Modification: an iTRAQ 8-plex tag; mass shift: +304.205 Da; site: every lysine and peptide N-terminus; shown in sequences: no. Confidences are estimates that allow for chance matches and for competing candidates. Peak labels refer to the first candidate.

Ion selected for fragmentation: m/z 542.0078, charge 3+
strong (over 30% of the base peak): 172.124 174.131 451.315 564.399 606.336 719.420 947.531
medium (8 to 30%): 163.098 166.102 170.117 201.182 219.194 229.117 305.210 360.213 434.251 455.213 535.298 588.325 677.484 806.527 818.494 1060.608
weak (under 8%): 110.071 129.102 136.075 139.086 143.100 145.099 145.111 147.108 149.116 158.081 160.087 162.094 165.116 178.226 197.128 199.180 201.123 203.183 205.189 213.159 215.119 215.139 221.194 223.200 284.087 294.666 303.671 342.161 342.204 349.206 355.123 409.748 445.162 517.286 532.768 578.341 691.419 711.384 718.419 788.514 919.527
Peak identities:
mz,ion
451.315,y1 +K
564.399,y2 +L
677.484,y3 +L
806.527,y4 +E
434.251,b1 +Q(+0.98)
535.298,b2 +T
606.336,b3 +A
719.420,b4 +L
818.494,b5 +V
947.531,b6 +E
1060.608,b7 +L
788.514,y4-H2O
517.286,b2-H2O
588.325,b3-H2O
578.341,a3
201.123,VE-CO internal
213.159,LV internal
229.117,VE internal
305.210,whole tag
Leading candidate: Q(+0.98)TALVELLK (very high, 99%)
Formula: C60[13C]14H130N16[15N]2O21 | Calculated monoisotopic mass: 1623.0068 Da | Cleavages seen: 8 of 8 | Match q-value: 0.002 | Protein: Albumin (ALB, P02769) | Protein positions: 549-557 | Observed mass: 1623.002 Da

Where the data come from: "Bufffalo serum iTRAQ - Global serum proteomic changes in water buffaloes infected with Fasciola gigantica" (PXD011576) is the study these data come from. Sampled organism(s): Bos taurus. The study examines how infection with the liver fluke Fasciola gigantica changes the serum proteome of water buffaloes, in search of diagnostic biomarkers. Infected and mock-infected buffaloes were sampled at 3, 42 and 70 days post-infection, and pooled serum samples were compared by iTRAQ 8-plex labelling. Selected proteins were then validated by PRM. Protease for the digest: trypsin. The measurements used LTQ Orbitrap as the mass spectrometer and HCD for fragmentation.